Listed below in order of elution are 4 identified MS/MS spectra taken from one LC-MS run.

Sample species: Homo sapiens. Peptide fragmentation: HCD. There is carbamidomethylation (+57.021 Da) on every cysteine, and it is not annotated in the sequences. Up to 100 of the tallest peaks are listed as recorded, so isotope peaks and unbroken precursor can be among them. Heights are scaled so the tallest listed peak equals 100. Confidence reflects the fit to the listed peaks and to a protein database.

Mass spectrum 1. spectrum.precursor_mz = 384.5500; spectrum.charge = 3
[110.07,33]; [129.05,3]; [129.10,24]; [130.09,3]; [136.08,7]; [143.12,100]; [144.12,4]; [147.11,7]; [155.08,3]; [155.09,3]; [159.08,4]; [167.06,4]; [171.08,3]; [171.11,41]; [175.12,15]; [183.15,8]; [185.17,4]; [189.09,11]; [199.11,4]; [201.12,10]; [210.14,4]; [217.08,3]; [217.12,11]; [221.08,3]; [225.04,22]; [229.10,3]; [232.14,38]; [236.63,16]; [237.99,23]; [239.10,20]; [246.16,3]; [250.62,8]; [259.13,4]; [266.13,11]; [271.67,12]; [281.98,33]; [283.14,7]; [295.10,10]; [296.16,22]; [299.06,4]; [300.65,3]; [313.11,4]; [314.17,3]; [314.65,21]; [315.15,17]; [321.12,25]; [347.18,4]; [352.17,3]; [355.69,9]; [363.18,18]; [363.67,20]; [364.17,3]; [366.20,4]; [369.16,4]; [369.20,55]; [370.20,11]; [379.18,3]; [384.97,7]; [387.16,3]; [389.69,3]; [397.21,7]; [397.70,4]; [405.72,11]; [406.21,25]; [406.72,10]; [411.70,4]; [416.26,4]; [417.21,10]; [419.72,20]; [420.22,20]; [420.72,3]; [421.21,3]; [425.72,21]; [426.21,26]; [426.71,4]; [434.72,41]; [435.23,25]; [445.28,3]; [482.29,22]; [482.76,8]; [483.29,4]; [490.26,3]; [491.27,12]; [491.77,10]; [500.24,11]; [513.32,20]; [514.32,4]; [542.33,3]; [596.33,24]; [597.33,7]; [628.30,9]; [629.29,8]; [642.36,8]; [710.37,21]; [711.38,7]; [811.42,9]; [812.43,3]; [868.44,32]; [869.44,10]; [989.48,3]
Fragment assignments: y1 +R (175.12), y2 +G (232.14), y3 +H (369.20), y4 +I (482.29), y5 +N (596.33), y6 +N (710.37), y6^2 (355.69), y7 +T (811.42), y7^2 (406.21), y8 +G (868.44), y8^2 (434.72), y9^2 +I (491.27), b2 +AV (171.11), y3-NH3 (352.17), y6-NH3^2 (347.18), y7-H2O^2 (397.21), y7-NH3^2 (397.70), y8-H2O^2 (425.72), y8-NH3^2 (426.21), y9-NH3^2 (482.76), a2 (143.12), internal GT (159.08), internal NN (229.10), internal GTNN (387.16), immonium H (110.07), a2 iso1 (144.12), y3 iso1 (370.20), y7^2 iso1 (406.72), y8-NH3^2 iso1 (426.71), y8^2 iso1 (435.23), y4 iso1 (483.29), y9^2 iso1 (491.77), y5 iso1 (597.33), y7 iso1 (812.43), y8 iso1 (869.44)
Ranked matches:
1. AVIGTNNIHGR (99%)

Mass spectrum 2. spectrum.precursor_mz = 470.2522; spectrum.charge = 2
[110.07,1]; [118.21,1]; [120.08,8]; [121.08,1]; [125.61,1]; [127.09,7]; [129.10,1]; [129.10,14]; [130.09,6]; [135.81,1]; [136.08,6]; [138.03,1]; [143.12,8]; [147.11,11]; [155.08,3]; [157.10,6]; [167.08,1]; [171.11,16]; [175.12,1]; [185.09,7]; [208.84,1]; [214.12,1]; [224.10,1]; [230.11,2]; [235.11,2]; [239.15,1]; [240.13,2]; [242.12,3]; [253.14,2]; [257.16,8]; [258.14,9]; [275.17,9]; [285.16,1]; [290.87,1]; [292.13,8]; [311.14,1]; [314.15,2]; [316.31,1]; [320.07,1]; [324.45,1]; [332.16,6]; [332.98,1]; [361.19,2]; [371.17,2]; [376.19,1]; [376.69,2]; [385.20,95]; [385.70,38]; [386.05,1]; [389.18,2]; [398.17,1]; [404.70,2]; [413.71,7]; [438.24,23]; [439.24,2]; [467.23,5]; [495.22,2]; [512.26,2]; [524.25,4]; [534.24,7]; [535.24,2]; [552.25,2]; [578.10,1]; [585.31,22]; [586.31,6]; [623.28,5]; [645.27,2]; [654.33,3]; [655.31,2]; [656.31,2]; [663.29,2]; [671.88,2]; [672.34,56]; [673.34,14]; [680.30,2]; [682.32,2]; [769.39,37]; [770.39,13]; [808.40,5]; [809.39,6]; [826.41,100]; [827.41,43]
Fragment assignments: y1 +K (147.11), y2 +Q (275.17), y3 +Y (438.24), y4 +F (585.31), y5 +S (672.34), y6 +P (769.39), y6^2 (385.20), y7 +G (826.41), y7^2 (413.71), b2 +IG (171.11), y1-H2O (129.10), y1-NH3 (130.09), y2-H2O (257.16), y2-NH3 (258.14), y5-H2O (654.33), y5-NH3 (655.31), y6-H2O^2 (376.19), y6-NH3^2 (376.69), y7-H2O (808.40), y7-H2O^2 (404.70), a2 (143.12), internal GP-CO (127.09), internal GP (155.08), internal PS-CO (157.10), internal PS-H2O (167.08), internal PS (185.09), internal GPS-H2O (224.10), internal SF (235.11), internal GPS (242.12), internal YQ (292.13), internal FY (311.14), internal PSF-H2O (314.15), internal PSF (332.16), internal GPSF (389.18), internal SFY (398.17), internal PSFYQ (623.28), immonium F (120.08), immonium Y (136.08), immonium F iso1 (121.08), y6^2 iso1 (385.70), y3 iso1 (439.24), y4 iso1 (586.31), y5-NH3 iso1 (656.31), y5 iso1 (673.34), y6 iso1 (770.39), y7 iso1 (827.41)
Ranked matches:
1. IGPSFYQK (99%)

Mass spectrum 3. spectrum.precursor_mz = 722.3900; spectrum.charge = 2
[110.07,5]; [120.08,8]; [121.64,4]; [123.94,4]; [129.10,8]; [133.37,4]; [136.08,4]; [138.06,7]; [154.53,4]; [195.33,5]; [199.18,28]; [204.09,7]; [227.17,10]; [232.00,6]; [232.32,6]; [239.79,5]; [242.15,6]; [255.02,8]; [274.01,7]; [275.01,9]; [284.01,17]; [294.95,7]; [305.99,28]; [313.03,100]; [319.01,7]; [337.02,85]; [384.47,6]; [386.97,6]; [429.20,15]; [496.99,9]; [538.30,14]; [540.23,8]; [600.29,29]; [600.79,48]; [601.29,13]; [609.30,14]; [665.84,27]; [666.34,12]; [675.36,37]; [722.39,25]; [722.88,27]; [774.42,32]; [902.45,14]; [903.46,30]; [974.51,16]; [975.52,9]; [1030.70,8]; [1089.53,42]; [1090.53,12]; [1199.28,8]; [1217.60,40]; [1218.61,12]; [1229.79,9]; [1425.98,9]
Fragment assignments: y4 (538.30), y5 +H (675.36), y6 +V (774.42), y7 +E (903.46), y8 +A (974.51), y9 +D (1089.53), y10 +Q (1217.60), y10^2 (609.30), y11^2 +L (665.84), b2 +IL (227.17), y10-H2O^2 (600.29), y10-NH3^2 (600.79), a2 (199.18), parent^2 (722.39), internal LQ (242.15), immonium H (110.07), immonium Y (136.08), y10-NH3^2 iso1 (601.29), y11^2 iso1 (666.34), y8 iso1 (975.52), y9 iso1 (1090.53), y10 iso1 (1218.61)
Ranked matches:
1. ILQDAEVHYISR (90%)

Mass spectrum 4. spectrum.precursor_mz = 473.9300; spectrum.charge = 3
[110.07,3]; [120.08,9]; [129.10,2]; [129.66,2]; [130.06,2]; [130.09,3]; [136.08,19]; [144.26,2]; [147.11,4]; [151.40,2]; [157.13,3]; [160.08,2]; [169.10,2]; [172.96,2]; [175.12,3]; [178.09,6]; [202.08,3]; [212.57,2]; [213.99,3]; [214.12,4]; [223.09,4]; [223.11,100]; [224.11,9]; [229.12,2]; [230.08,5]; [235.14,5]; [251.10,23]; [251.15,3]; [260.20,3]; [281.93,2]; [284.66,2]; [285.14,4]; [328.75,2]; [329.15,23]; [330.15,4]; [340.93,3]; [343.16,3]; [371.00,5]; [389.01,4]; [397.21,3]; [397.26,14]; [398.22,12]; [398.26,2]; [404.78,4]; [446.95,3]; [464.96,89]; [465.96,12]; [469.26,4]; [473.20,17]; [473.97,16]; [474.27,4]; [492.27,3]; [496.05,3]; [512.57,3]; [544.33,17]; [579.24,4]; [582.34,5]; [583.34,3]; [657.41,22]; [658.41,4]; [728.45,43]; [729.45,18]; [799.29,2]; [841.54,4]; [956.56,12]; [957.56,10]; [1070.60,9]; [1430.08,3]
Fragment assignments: y1 +K (147.11), y2 +L (260.20), y3 +H (397.26), y4 +F (544.33), y5 +L (657.41), y6 +A (728.45), y7 +I (841.54), y8 +D (956.56), y9 +N (1070.60), b2 +SY (251.10), b5 +VND (579.24), y1-H2O (129.10), y1-NH3 (130.09), a2 (223.11), internal ND-CO (202.08), internal VN (214.12), internal DI (229.12), internal ND (230.08), internal HL (251.15), internal FH (285.14), internal VND (329.15), internal NDI (343.16), internal LFH (398.22), internal ALFH (469.26), immonium H (110.07), immonium F (120.08), immonium Y (136.08), a2 iso1 (224.11), internal VND iso1 (330.15), y3 iso1 (398.26), y5 iso1 (658.41), y6 iso1 (729.45), y8 iso1 (957.56)
Ranked matches:
1. SYVNDIALFHLK (99%)